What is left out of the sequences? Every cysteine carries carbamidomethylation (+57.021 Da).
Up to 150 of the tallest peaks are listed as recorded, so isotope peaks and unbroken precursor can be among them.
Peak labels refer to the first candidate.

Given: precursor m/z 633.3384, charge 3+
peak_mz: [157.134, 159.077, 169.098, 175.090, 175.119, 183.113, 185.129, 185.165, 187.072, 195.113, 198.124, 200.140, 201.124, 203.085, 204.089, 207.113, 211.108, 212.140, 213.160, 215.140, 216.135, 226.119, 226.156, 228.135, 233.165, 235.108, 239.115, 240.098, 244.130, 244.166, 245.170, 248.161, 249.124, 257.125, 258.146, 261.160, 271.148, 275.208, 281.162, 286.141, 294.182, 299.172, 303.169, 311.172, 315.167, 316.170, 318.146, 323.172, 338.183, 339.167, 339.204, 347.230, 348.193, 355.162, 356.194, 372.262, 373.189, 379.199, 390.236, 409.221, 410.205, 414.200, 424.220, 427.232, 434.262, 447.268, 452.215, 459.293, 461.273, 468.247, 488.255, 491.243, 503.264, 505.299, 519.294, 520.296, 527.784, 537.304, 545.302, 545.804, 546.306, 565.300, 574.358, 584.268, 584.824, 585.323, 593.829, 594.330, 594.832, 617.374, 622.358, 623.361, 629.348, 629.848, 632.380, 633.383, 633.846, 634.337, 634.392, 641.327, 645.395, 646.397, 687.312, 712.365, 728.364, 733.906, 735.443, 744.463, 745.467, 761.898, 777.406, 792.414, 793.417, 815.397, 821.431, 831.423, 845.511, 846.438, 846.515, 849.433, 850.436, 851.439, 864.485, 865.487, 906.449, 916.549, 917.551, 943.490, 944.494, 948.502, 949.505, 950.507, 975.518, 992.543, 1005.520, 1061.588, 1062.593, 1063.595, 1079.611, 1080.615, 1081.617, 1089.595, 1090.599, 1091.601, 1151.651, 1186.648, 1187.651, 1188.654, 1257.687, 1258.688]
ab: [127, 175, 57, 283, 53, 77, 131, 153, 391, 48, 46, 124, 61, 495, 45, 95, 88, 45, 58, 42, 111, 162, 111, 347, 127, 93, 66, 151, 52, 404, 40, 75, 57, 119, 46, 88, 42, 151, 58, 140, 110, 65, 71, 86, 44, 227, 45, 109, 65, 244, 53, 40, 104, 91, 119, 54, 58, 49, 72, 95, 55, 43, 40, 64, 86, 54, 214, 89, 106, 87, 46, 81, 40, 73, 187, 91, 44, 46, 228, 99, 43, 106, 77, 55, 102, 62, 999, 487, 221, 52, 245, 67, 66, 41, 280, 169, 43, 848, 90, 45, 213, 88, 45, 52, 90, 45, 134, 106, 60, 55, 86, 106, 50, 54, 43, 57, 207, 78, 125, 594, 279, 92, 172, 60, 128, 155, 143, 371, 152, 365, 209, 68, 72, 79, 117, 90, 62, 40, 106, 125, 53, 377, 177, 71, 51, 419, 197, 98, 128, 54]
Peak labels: 244.166 = y2 +PK, 372.262 = y3 +K, 459.293 = y4 +S, 622.358 = y5 +Y, 735.443 = y6 +I, 864.485 = y7 +E, 992.543 = y8 +Q, 1089.595 = y9 +P, 545.302 = y9++, 1186.648 = y10 +P, 593.829 = y10++, 1257.687 = y11 +A, 629.348 = y11++, 187.072 = b2 +GE, 286.141 = b3 +V, 414.200 = b4 +Q, 641.327 = b6 +QV, 712.365 = b7 +A, 226.156 = y2-H2O, 303.169 = y5-NH3++, 975.518 = y8-NH3, 584.824 = y10-H2O++, 733.906 = y13-H2O++, 159.077 = a2, 258.146 = a3, 949.505 = prec++, 299.172 = internal QVA, 323.172 = internal PPQ, 355.162 = internal PQE, 356.194 = internal VQQ, 379.199 = internal YSK, 427.232 = internal QQVA, 452.215 = internal PPQE, 468.247 = internal PQEI, 565.300 = internal PPQEI, 728.364 = internal PPQEIY, 245.170 = y2 M+1, 545.804 = y9++ M+1, 546.306 = y9++ M+2, 585.323 = y10-H2O++ M+1, 594.330 = y10++ M+1, 594.832 = y10++ M+2, 623.361 = y5 M+1, 629.848 = y11++ M+1, 865.487 = y7 M+1, 1090.599 = y9 M+1, 1091.601 = y9 M+2, 1187.651 = y10 M+1, 1188.654 = y10 M+2, 1258.688 = y11 M+1
Assignment: GEVQQVAPPQEIYSKPK (prob. 0.99)
Modified residues: none; Calculated monoisotopic mass: 1896.9945 Da; Share of listed intensity explained: 39%; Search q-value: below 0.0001; Observed mass: 1896.993 Da; Order not shown by the fragments: G1-E2, Q5-V6, P16-K17
Probably co-isolated: LAYATVAIADKK (2+), giving 185.129 = b2, 275.208 = y2, 348.193 = b3, 390.236 = y3, 461.273 = y4, 574.358 = y5, 645.395 = y6, 744.463 = y7, 845.511 = y8, 916.549 = y9, 1079.611 = y10

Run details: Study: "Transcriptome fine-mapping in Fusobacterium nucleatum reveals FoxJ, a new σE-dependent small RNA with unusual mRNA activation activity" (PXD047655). Sample organism: Fusobacterium nucleatum subsp. nucleatum ATCC 23726. The sample was digested using trypsin. Mass spectrometer: Orbitrap Fusion. Fragmentation method: HCD.